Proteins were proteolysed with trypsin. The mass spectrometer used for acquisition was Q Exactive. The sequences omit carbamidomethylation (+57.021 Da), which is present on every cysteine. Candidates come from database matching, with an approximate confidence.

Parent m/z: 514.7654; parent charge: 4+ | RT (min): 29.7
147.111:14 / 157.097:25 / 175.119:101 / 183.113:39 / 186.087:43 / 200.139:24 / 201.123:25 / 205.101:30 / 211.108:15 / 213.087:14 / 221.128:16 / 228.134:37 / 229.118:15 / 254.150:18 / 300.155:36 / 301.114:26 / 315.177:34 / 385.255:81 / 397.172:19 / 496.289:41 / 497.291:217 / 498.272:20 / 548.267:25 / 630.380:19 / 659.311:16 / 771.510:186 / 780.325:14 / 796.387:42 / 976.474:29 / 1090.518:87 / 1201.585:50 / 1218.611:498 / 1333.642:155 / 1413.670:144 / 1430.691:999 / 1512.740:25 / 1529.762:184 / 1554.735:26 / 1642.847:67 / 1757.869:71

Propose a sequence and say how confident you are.
- LNADIVPDKNGNMTQNRR [99%]

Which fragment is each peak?
175.119 -> y1 | 186.087 -> internal-NA | 200.139 -> a2 | 201.123 -> internal-DI-CO | 211.108 -> b2-NH3 | 213.087 -> internal-PD | 228.134 -> b2 | 229.118 -> internal-DI | 300.155 -> internal-ADI | 301.114 -> internal-NAD | 397.172 -> b4-NH3 | 976.474 -> y8 | 1090.518 -> y9 | 1201.585 -> y10-NH3 | 1218.611 -> y10 | 1333.642 -> y11 | 1413.670 -> y12-NH3 | 1430.691 -> y12 | 1512.740 -> y13-NH3 | 1529.762 -> y13 | 1642.847 -> y14 | 1757.869 -> y15